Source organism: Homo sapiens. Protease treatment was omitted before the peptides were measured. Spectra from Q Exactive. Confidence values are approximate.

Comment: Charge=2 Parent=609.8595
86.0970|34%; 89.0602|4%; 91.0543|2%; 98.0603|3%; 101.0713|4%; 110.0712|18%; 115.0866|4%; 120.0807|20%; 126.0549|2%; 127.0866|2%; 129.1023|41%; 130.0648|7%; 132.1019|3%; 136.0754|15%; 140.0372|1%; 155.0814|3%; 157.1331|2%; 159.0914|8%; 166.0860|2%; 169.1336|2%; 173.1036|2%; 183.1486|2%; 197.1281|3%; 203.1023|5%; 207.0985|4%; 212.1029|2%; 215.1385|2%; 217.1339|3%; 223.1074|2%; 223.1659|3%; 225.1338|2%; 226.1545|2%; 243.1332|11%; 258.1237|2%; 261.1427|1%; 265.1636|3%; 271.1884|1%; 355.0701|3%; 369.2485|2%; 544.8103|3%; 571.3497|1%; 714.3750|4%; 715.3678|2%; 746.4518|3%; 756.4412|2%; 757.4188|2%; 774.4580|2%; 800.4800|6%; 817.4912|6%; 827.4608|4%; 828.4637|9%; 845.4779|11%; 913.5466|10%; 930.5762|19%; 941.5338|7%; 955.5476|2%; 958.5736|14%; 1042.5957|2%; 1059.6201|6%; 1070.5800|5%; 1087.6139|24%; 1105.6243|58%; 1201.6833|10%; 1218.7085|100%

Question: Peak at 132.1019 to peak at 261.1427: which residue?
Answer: The difference is 129.0408, which corresponds to glutamate (E), residue mass 129.0426.

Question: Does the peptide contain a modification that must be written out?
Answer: No.

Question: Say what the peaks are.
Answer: L/I immonium at 86.0970, F immonium at 120.0807, y1+ at 132.1019, W immonium at 159.0914, y2-H2O+ at 243.1332, y2+ at 261.1427, b4-NH3+ at 571.3497, a5+ at 746.4518, b5-H2O+ at 756.4412, b5-NH3+ at 757.4188, b5+ at 774.4580, a6+ at 817.4912, b6-NH3+ at 828.4637, b6+ at 845.4779, a7+ at 930.5762, b7-NH3+ at 941.5338, b7+ at 958.5736, a8+ at 1059.6201, b8-NH3+ at 1070.5800, b8+ at 1087.6139, parent+ at 1218.7085

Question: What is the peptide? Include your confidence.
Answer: RRFKWAIEL
Confidence in the match: almost certain, 98%
Also possible: none